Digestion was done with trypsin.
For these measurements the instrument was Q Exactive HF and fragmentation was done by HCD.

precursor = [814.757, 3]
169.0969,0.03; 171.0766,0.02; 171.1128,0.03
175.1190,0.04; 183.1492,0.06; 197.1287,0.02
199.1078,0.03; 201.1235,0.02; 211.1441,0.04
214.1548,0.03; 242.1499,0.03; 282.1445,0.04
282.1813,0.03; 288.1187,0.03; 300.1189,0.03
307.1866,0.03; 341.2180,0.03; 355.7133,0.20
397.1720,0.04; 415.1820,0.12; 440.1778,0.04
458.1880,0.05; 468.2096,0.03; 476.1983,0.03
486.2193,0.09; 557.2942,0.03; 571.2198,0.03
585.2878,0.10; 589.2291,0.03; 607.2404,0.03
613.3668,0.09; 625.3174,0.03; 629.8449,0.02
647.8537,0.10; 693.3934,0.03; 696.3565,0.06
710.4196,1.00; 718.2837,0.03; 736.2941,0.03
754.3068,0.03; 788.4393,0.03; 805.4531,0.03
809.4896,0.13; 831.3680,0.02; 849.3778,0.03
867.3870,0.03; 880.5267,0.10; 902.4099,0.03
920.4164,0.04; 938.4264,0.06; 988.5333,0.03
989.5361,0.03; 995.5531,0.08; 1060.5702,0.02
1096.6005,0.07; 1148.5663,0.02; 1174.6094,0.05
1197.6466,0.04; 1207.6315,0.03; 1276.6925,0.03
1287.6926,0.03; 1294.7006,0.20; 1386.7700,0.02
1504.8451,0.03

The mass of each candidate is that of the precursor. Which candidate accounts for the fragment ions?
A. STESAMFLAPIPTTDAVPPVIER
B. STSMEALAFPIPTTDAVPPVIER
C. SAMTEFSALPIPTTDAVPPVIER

Best fit: A

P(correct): 0.99
Fragment matches: 175.1190 y1, 613.3668 y5, 307.1866 y5^2+, 710.4196 y6, 355.7133 y6^2+, 809.4896 y7, 880.5267 y8, 995.5531 y9, 1096.6005 y10, 1197.6466 y11, 1294.7006 y12, 647.8537 y12^2+, 1504.8451 y14, 788.4393 y15^2+, 476.1983 b5, 607.2404 b6, 754.3068 b7, 867.3870 b8, 938.4264 b9, 1148.5663 b11, 693.3934 y6-17, 1276.6925 y12-18, 171.0766 b2-18, 300.1189 b3-18, 458.1880 b5-18, 589.2291 b6-18, 736.2941 b7-18, 849.3778 b8-18, 920.4164 b9-18, 169.0969 internal-AP, 171.1128 internal-AV, 183.1492 internal-PI-28, 197.1287 internal-VP, 199.1078 internal-PT, 211.1441 internal-PI, 282.1813 internal-LAP, 288.1187 internal-ESA, 415.1820 internal-PTTD, 486.2193 internal-PTTDA, 585.2878 internal-PTTDAV, 625.3174 internal-PIPTTD